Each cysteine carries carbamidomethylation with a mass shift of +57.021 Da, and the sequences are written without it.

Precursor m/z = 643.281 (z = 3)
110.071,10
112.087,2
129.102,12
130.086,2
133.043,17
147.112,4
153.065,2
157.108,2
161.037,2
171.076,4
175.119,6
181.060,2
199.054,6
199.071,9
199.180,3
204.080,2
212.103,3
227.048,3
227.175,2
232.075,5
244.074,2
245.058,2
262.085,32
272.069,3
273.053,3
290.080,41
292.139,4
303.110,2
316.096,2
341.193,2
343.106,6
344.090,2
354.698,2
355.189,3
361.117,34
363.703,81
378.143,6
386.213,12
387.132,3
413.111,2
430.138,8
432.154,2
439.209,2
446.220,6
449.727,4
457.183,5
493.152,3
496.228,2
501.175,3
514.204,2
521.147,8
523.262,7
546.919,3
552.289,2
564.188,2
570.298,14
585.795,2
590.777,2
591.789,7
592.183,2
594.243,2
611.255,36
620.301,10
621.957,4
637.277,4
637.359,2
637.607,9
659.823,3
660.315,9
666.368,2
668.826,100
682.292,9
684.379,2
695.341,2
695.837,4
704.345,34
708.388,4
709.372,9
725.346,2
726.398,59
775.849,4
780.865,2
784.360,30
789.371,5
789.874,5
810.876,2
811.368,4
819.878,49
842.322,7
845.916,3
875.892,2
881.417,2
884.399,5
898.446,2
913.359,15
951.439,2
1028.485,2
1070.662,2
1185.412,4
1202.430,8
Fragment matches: 175.119 -> y_1, 386.213 -> y_4, 726.398 -> y_7, 363.703 -> y_7 2+, 898.446 -> y_9, 449.727 -> y_9 2+, 523.262 -> y_10 2+, 591.789 -> y_11 2+, 620.301 -> y_12 2+, 668.826 -> y_13 2+, 704.345 -> y_14 2+, 784.360 -> y_15 2+, 819.878 -> y_16 2+, 546.919 -> y_16 3+, 884.399 -> y_17 2+, 290.080 -> b_2, 361.117 -> b_3, 521.147 -> b_4, 592.183 -> b_5, 1202.430 -> b_11, 157.108 -> y_1-H2O, 708.388 -> y_7-H2O, 709.372 -> y_7-NH3, 354.698 -> y_7-H2O 2+, 355.189 -> y_7-NH3 2+, 881.417 -> y_9-NH3, 1028.485 -> y_10-NH3, 659.823 -> y_13-H2O 2+, 660.315 -> y_13-NH3 2+, 695.341 -> y_14-H2O 2+, 695.837 -> y_14-NH3 2+, 775.849 -> y_15-NH3 2+, 810.876 -> y_16-H2O 2+, 811.368 -> y_16-NH3 2+, 875.892 -> y_17-NH3 2+, 272.069 -> b_2-H2O, 343.106 -> b_3-H2O, 133.043 -> a_1, 262.085 -> a_2, 493.152 -> a_4, 564.188 -> a_5, 637.277 -> prec-H2O 3+, 637.607 -> prec-NH3 3+, 204.080 -> int. AC-CO, 212.103 -> int. PGG, 232.075 -> int. AC, 292.139 -> int. PGH, 303.110 -> int. ACA, 341.193 -> int. PSR, 432.154 -> int. EACA, 439.209 -> int. PGHF, 457.183 -> int. HFGD, 496.228 -> int. PGHFG, 552.289 -> int. PSRPGG, 611.255 -> int. PGHFGD, 110.071 -> Imm-H, 112.087 -> Imm-R-NH3
Interpretation: CEACAPGHFGDPSRPGGR (0.99)
Chemical formula: C78H118N28O26S2
Explained intensity: 80%
Backbone bonds with an ion: 12 of 17
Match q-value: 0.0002
From protein: Laminin subunit beta-2 (LAMB2, P55268)
Taxon: Homo sapiens
Residues whose order the peaks leave open: G10-D11, P12-R14, P15-G17

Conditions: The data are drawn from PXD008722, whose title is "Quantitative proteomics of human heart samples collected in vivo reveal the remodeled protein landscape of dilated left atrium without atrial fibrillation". Derived from Homo sapiens. The sample: material: right atrium biopsy; clinical group: mitral valve regurgitation; fraction: 12. Cleaved with trypsin. The peptide ions were fragmented by HCD; the mass spectrometer was Q Exactive.